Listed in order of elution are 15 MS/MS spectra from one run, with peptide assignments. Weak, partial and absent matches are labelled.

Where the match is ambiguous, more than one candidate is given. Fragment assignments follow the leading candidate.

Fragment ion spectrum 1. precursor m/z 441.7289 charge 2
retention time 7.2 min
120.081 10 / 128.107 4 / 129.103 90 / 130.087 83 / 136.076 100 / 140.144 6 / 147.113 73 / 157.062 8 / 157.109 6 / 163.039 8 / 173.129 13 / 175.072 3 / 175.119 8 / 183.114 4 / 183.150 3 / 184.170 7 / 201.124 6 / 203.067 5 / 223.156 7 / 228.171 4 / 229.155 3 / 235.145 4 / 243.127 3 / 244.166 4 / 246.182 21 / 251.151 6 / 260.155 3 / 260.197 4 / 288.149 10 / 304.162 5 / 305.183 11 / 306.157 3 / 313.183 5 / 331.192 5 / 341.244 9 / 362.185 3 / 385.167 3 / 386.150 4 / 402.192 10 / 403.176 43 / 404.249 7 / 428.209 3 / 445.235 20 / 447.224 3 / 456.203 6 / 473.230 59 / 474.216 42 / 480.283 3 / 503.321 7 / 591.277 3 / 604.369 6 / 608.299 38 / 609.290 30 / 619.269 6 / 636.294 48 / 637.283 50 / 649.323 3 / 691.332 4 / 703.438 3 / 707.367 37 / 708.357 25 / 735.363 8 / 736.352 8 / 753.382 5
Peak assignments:
* 136.076 = immonium Y
* 129.103 = y1-H2O
* 130.087 = y1-NH3
* 147.113 = y1
* 637.283 = b5
* 403.176 = b3
* 474.216 = b4
* 246.182 = y2
* 288.149 = b2
* 736.352 = b6
* 619.269 = b5-H2O
* 456.203 = b4-H2O
* 228.171 = y2-H2O
* 386.150 = b3-NH3
* 480.283 = y4
* 260.155 = a2
* 385.167 = b3-H2O
* 229.155 = y2-NH3
Possible peptides:
1. RMN[Deamidated]AYVK - firm
Chemical formula: C38H63N11O11S
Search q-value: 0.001
Observed mass: 881.443 Da

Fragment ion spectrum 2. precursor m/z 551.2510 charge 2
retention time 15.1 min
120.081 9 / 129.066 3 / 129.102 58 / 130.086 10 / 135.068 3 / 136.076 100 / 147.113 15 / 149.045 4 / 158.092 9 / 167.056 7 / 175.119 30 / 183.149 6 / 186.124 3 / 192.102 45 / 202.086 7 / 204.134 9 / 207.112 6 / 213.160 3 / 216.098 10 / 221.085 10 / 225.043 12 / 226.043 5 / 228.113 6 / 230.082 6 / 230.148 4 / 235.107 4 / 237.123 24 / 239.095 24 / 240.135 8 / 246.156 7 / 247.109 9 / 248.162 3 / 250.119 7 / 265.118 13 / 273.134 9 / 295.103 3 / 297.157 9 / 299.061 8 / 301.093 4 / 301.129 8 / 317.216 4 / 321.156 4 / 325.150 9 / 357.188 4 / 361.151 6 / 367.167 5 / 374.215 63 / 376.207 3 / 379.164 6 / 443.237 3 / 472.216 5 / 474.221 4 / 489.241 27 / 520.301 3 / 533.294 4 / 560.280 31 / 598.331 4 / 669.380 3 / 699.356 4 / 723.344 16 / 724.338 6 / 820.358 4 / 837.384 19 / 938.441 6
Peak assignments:
* 136.076 = immonium Y
* 374.215 = y3
* 560.280 = y5
* 175.119 = y1
* 489.241 = y4
* 237.123 = a2
* 837.384 = y7
* 723.344 = y6
* 265.118 = b2
* 216.098 = TN internal
* 158.092 = y1-NH3
* 247.109 = b2-H2O
* 246.156 = y2
* 379.164 = b3
* 207.112 = YA-CO internal
* 361.151 = b3-H2O
* 938.441 = y8
* 472.216 = y4-NH3
* 357.188 = y3-NH3
* 820.358 = y7-NH3
* 235.107 = YA internal
Possible peptides:
1. YTNYAN[Deamidated]QAR - firm
Chemical formula: C47H68N14O17
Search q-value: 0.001
Observed mass: 1100.487 Da

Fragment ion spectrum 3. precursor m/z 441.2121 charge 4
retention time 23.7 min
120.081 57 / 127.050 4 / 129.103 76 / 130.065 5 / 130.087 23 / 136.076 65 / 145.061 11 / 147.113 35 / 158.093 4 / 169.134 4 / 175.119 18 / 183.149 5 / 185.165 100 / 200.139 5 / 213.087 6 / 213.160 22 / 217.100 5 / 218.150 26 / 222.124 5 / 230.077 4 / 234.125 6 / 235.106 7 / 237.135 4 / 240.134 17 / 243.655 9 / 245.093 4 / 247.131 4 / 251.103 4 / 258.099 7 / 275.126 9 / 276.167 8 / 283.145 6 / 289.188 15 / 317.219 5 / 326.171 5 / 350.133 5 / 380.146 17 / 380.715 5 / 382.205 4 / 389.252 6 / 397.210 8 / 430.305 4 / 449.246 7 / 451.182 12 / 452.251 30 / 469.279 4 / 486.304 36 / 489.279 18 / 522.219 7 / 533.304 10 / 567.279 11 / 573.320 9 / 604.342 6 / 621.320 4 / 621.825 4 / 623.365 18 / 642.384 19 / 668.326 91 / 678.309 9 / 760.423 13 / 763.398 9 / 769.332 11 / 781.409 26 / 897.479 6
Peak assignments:
* 120.081 = immonium F
* 486.304 = y4
* 623.365 = y5
* 175.119 = y1
* 760.423 = y6
* 145.061 = b2
* 243.655 = y4 2+
* 276.167 = y2
* 449.246 = y7 2+
* 389.252 = y3
* 897.479 = y7
* 380.715 = y6 2+
* 158.093 = y1-NH3
* 469.279 = y4-NH3
* 621.825 = y10 2+ M+1
* 127.050 = b2-H2O
* 621.320 = y10 2+
Possible peptides:
1. SGN[Deamidated]FNNMVHHHPITR - tentative
2. SGNFN[Deamidated]NMVHHHPITR - tentative
Observed mass: 1760.819 Da

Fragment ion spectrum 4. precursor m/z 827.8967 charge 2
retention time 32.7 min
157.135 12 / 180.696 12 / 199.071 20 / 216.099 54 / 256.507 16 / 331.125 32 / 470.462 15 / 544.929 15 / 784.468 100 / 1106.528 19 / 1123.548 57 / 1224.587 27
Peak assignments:
* 1123.548 = y9
* 216.099 = b2
* 331.125 = b3
* 1224.587 = y10
* 199.071 = b2-NH3
* 1106.528 = y9-NH3
Possible peptides:
1. NTDVTPEQVEQHTR at M+1 - good
Chemical formula: C67H108N22O27
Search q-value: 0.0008
Observed mass: 1653.779 Da (M+1 peak)

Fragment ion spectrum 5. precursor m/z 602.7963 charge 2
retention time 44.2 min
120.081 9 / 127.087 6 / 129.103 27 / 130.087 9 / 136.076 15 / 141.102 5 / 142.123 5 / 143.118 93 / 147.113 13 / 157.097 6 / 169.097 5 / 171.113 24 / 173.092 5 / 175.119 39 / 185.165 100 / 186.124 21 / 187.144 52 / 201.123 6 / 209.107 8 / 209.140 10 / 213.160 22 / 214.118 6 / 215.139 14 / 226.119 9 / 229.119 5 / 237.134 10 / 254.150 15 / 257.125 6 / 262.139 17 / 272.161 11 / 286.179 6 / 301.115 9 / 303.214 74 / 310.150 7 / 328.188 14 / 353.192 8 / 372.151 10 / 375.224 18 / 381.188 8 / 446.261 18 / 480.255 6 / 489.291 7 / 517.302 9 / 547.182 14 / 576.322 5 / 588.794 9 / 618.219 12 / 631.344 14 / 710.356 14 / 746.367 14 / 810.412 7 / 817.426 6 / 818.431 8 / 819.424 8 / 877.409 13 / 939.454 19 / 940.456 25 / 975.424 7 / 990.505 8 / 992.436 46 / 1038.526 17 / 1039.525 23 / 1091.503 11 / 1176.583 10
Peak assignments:
* 185.165 = a2
* 992.436 = y9
* 129.103 = y1-H2O
* 213.160 = b2
* 375.224 = y3
* 446.261 = y4
* 262.139 = y2
* 631.344 = y6
* 328.188 = b3
* 746.367 = y7
* 147.113 = y1
* 877.409 = y8
* 1091.503 = y10
* 372.151 = N[Deamidated]NAA internal
* 517.302 = y5
* 130.087 = y1-NH3
* 301.115 = N[Deamidated]NA internal
* 257.125 = NAA internal
Possible peptides:
1. IVDMN[Deamidated]NAAIDK - good
Chemical formula: C50H85N13O19S
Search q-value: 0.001
Observed mass: 1203.578 Da

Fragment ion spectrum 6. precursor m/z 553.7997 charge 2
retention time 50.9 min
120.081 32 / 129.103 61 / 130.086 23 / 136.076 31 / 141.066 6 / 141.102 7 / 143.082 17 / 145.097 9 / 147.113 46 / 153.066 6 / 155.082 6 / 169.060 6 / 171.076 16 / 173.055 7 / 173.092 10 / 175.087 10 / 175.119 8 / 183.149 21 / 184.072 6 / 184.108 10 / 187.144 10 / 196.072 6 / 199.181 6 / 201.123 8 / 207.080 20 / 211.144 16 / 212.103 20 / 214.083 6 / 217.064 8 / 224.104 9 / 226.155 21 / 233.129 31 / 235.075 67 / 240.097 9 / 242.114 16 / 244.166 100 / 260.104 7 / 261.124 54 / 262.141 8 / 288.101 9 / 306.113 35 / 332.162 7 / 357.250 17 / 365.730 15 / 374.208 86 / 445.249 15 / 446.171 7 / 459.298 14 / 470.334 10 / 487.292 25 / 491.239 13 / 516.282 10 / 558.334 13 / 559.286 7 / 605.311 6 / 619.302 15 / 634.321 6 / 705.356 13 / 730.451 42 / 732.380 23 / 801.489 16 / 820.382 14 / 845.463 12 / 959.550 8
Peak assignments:
* 244.166 = y2
* 374.208 = PYL internal
* 235.075 = b2
* 129.103 = y1-H2O
* 147.113 = y1
* 730.451 = y6
* 306.113 = b3
* 136.076 = immonium Y
* 487.292 = PYLL internal
* 130.086 = y1-NH3
* 226.155 = y2-H2O
* 207.080 = a2
* 357.250 = y3
* 171.076 = b2-CH4SO
* 242.114 = b3-CH4SO
* 801.489 = y7
* 365.730 = y6 2+
* 470.334 = y4
* 288.101 = b3-H2O
* 217.064 = b2-H2O
* 959.550 = y9
* 332.162 = APY internal
Possible peptides:
1. M[Oxidation]SAAPYLLPK - firm
Chemical formula: C51H83N11O14S
Observed mass: 1105.585 Da

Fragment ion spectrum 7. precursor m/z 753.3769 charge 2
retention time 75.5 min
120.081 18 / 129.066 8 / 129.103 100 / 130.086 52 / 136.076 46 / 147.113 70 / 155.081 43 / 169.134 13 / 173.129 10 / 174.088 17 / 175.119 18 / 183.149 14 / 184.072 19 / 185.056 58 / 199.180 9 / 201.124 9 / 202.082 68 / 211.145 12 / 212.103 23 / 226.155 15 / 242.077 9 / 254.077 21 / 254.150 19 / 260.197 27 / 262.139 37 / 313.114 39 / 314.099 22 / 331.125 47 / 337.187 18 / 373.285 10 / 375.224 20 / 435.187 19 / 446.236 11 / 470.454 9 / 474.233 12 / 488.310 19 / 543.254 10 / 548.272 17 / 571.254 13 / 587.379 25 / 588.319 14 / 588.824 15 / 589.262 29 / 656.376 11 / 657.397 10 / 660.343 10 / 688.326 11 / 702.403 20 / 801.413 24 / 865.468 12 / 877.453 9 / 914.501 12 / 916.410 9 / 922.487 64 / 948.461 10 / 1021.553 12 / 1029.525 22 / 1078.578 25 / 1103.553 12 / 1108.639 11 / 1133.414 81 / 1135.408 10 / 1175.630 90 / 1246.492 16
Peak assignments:
* 129.103 = y1-H2O
* 1175.630 = y11
* 147.113 = y1
* 202.082 = b2
* 922.487 = y8
* 185.056 = b2-NH3
* 130.086 = y1-NH3
* 331.125 = b3
* 136.076 = immonium Y
* 155.081 = PG internal
* 313.114 = b3-H2O
* 262.139 = y2
* 589.262 = PGVGYD internal
* 1078.578 = y10
* 587.379 = y5
* 314.099 = b3-NH3
* 702.403 = y6
* 375.224 = y3
* 184.072 = b2-H2O
* 254.150 = PGV internal
* 488.310 = y4
* 435.187 = VGYD internal
* 174.088 = a2
* 588.824 = y11 2+ M+1
* 588.319 = y11 2+
* 865.468 = y7
* 1021.553 = y9
* 474.233 = PGVGY internal
Possible peptides:
1. NSEPGVGYDVLLDK - fair
Observed mass: 1504.739 Da

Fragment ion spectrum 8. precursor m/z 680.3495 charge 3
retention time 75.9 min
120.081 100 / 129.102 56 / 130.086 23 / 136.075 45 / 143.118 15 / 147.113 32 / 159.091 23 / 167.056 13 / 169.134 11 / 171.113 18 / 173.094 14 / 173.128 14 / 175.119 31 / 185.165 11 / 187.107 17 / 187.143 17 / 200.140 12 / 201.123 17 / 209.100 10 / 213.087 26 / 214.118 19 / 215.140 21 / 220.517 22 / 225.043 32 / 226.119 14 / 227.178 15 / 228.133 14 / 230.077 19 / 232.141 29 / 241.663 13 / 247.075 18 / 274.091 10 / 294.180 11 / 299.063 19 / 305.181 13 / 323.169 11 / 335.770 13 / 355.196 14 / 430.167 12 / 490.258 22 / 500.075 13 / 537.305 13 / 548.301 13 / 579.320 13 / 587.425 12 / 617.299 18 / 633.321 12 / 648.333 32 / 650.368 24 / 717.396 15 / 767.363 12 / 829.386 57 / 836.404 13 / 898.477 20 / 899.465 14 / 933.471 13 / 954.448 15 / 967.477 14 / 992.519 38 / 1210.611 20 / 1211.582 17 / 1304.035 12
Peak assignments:
* 129.102 = y1-H2O
* 136.075 = immonium Y
* 147.113 = y1
* 130.086 = y1-NH3
* 159.091 = immonium W
* 490.258 = y5
* 1210.611 = y11
* 187.107 = y2-NH3
* 717.396 = y7
* 967.477 = y9
* 173.094 = b2
* 933.471 = y17 2+
* 305.181 = y3
* 548.301 = y10 2+
Possible peptides:
1. ATIDAGWIDKSYQVGQTGK at M+1 - good
Chemical formula: C90H140N24O30
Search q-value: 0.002
Observed mass: 2038.027 Da (M+1 peak)

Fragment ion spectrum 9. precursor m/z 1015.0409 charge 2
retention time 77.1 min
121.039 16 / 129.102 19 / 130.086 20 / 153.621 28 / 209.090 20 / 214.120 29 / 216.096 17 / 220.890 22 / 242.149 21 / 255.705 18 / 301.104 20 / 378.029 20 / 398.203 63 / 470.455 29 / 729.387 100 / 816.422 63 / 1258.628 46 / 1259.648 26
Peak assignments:
* 729.387 = y8
* 398.203 = b4-H2O
* 816.422 = y9
* 1258.628 = y14
* 214.120 = b2
* 242.149 = IQ internal
* 130.086 = y1-NH3
* 129.102 = y1-H2O
* 216.096 = NT internal
Possible peptides:
1. VNTTIQIGNTGISPGSGIGNK at M+1 - tentative
Observed mass: 2028.067 Da (M+1 peak)

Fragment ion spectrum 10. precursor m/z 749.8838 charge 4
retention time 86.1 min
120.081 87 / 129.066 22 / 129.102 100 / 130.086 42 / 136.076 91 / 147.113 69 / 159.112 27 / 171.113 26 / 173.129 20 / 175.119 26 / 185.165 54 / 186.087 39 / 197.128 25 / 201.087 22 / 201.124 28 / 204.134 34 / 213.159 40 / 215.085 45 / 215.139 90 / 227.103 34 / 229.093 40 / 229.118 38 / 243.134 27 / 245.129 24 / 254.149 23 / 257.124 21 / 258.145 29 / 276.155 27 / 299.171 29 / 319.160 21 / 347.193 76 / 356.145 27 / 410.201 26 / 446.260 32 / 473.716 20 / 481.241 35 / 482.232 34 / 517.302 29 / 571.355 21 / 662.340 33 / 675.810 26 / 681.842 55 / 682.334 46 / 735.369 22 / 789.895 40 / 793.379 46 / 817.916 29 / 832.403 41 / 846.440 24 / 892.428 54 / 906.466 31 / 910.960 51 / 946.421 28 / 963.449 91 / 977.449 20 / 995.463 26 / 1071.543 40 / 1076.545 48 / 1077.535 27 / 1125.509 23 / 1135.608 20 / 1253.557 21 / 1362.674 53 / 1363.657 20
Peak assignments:
* 129.102 = y1-H2O
* 136.076 = immonium Y
* 963.449 = b8
* 347.193 = y3
* 147.113 = y1
* 910.960 = y17 2+
* 1076.545 = b9
* 130.086 = y1-NH3
* 789.895 = y15 2+
* 229.093 = b2
* 186.087 = GGA internal
* 482.232 = b8 2+
* 446.260 = y4
* 299.171 = LGGA internal
* 258.145 = y2-H2O
* 517.302 = y5
* 946.421 = b8-NH3
* 276.155 = y2
* 846.440 = y16 2+
* 473.716 = b8-NH3 2+
Possible peptides:
1. NNLKTDYNLVELGGANRYETNVAVAEK at M+1 - good
Chemical formula: C129H207N37O45
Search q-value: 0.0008
Observed mass: 2995.506 Da (M+1 peak)

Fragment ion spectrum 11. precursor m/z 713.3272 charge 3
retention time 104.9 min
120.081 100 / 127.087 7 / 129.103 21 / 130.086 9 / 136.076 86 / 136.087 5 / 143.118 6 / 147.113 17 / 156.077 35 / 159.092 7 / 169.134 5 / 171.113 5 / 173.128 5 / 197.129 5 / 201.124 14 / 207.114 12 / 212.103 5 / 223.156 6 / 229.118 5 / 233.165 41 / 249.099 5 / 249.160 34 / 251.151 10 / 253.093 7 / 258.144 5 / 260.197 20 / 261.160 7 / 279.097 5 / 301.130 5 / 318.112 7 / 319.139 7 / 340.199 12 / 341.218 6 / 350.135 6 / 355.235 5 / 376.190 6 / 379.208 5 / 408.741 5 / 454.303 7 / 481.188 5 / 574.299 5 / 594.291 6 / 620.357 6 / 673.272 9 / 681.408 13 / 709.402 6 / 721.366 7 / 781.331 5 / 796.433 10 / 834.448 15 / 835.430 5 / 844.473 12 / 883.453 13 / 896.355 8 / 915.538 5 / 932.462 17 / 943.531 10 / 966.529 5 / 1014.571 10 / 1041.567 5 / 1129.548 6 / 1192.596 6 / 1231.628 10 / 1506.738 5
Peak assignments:
* 120.081 = immonium F
* 136.076 = immonium Y
* 156.077 = y1
* 249.160 = a2
* 896.355 = y7
* 318.112 = DAM internal
* 319.139 = y2
* 350.135 = YDA internal
* 1129.548 = b10
* 781.331 = y6
* 301.130 = y2-H2O
Possible peptides:
1. IYDAMLHDGLIDSFNNYH - fair
Observed mass: 2136.960 Da

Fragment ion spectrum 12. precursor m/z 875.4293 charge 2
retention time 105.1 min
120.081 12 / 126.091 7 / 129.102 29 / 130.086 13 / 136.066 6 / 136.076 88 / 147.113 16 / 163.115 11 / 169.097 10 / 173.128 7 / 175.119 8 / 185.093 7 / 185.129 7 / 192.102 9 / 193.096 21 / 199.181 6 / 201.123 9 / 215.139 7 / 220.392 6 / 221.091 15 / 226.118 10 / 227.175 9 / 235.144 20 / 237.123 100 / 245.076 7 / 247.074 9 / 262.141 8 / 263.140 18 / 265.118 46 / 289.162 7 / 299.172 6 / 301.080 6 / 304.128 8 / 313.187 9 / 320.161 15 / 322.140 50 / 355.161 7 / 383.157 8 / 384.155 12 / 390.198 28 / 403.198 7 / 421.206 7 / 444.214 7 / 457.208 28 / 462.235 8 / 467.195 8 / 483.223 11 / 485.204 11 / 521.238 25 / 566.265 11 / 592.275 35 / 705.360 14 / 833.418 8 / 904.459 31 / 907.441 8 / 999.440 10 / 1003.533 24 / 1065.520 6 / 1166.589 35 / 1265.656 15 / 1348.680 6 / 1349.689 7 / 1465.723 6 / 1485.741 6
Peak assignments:
* 237.123 = a2
* 136.076 = immonium Y
* 322.140 = b3
* 265.118 = b2
* 592.275 = y6
* 1166.589 = y11
* 904.459 = y9
* 129.102 = y1-H2O
* 390.198 = y4
* 457.208 = a4
* 521.238 = y5
* 1003.533 = y10
* 193.096 = YG-CO internal
* 235.144 = YV-CO internal
* 263.140 = YV internal
* 147.113 = y1
* 221.091 = YG internal
* 320.161 = GYV internal
* 1265.656 = y12
* 705.360 = y7
* 130.086 = y1-NH3
* 384.155 = YGY internal
* 485.204 = b4
* 483.223 = YGYV internal
* 566.265 = b5-H2O
* 313.187 = AQI internal
* 304.128 = b3-H2O
* 262.141 = y2
* 462.235 = YVAQ internal
* 467.195 = b4-H2O
* 833.418 = y8
* 444.214 = y9-NH3 2+
* 185.129 = IA internal
* 1485.741 = y14
* 299.172 = VAQ internal
Possible peptides:
1. TYGYVYVAQIAMGADK - firm
Chemical formula: C80H120N18O24S
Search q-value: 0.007
Observed mass: 1748.844 Da

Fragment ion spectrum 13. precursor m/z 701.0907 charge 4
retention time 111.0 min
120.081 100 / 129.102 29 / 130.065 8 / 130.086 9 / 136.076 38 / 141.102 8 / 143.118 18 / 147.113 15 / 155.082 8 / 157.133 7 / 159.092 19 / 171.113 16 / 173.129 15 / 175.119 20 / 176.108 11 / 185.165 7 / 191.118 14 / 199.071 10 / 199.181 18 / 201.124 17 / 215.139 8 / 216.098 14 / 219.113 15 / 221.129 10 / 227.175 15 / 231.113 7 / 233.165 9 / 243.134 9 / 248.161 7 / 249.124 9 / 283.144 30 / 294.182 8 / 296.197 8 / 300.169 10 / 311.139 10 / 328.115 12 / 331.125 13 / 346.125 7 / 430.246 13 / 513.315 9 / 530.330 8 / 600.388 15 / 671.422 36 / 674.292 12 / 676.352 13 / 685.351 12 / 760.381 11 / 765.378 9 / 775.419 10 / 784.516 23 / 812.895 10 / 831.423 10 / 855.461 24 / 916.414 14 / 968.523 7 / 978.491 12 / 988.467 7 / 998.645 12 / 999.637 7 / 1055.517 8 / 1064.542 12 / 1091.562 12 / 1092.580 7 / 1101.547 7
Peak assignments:
* 120.081 = immonium F
* 129.102 = y1-H2O
* 147.113 = y1
* 916.414 = b8
* 674.292 = b6
* 1064.542 = y9
* 812.895 = y15 2+
* 130.086 = y1-NH3
* 1055.517 = y19-NH3 2+
Possible peptides:
1. KC[Carbamidomethyl]EQAGIEFIGPTSSMMEMLGDKIK at M+1 - tentative
Observed mass: 2800.334 Da (M+1 peak)

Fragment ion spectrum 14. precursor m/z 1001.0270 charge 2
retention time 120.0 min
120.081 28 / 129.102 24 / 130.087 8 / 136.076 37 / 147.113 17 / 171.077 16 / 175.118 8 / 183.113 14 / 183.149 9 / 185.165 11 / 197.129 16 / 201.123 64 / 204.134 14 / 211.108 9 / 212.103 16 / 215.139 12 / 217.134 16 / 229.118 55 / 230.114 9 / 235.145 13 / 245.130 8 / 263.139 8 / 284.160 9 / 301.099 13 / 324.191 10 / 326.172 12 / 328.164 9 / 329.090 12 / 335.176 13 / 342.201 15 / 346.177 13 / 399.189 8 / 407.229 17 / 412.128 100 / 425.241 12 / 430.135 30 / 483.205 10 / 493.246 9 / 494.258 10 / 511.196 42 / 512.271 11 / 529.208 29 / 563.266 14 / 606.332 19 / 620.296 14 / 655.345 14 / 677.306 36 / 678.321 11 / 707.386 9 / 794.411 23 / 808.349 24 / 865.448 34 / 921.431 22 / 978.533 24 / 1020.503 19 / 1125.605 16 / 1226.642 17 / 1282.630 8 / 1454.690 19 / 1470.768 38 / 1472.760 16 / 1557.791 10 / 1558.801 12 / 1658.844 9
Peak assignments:
* 201.123 = a2
* 229.118 = b2
* 1470.768 = y13
* 865.448 = y8
* 120.081 = immonium F
* 978.533 = y9
* 129.102 = y1-H2O
* 794.411 = y7
* 606.332 = y5
* 147.113 = y1
* 1226.642 = y11
* 1125.605 = y10
* 342.201 = b3
* 346.177 = PFT internal
* 425.241 = b4-H2O
* 1558.801 = y14 M+1
* 512.271 = b5-H2O
* 1557.791 = y14
* 324.191 = b3-H2O
* 493.246 = PFTF internal
* 211.108 = b2-H2O
* 707.386 = y6
* 1658.844 = y15
* 328.164 = PFT-H2O internal
* 130.087 = y1-NH3
Possible peptides:
1. EVITSPFTFLASTSC[Carbamidomethyl]LVK at M+1 - firm
Chemical formula: C91H146N20O28S
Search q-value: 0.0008
Observed mass: 2000.039 Da (M+1 peak)

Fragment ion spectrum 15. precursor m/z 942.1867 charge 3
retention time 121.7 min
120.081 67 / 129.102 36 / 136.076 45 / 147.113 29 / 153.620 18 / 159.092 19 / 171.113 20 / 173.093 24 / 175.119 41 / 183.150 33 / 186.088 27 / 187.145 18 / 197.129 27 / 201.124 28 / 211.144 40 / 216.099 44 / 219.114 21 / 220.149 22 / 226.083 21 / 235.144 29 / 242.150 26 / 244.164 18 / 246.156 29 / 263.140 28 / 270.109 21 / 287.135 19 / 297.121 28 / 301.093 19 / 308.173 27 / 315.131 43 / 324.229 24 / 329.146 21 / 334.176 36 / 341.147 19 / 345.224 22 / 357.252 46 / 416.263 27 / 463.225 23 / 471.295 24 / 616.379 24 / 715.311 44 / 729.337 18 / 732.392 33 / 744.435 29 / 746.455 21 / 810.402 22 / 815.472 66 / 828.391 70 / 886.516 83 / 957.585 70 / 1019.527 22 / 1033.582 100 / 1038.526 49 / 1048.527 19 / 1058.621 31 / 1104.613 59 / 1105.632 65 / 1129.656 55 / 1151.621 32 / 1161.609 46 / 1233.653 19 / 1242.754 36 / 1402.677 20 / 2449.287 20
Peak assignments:
* 828.391 = b7
* 957.585 = y8
* 1129.656 = y10
* 1038.526 = b9
* 357.252 = y3
* 136.076 = immonium Y
* 715.311 = b6
* 1242.754 = y11
* 129.102 = y1-H2O
* 1151.621 = b10
* 1058.621 = y9
* 147.113 = y1
* 308.173 = b3
* 471.295 = y4
* 324.229 = IPL internal
* 463.225 = b8 2+
* 219.114 = b4 2+
* 329.146 = VDN internal
* 171.113 = b2
* 2449.287 = b22-NH3
* 1233.653 = b22 2+
Possible peptides:
1. VAHEYDIPLIVDNTLATPYLLNPIK at M+2 - firm
Chemical formula: C132H208N30O38
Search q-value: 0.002
Observed mass: 2823.538 Da (M+2 peak)

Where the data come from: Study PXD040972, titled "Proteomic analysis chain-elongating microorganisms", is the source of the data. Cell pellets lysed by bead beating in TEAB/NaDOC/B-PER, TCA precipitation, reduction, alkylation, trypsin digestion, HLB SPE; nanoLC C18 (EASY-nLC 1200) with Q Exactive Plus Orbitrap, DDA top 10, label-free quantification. Sample conditions: organism: Clostridium kluyveri-dominated enrichment culture; material: cell pellet; medium: mineral medium. Peptides were generated by digestion with trypsin. Which fragmentation method? HCD.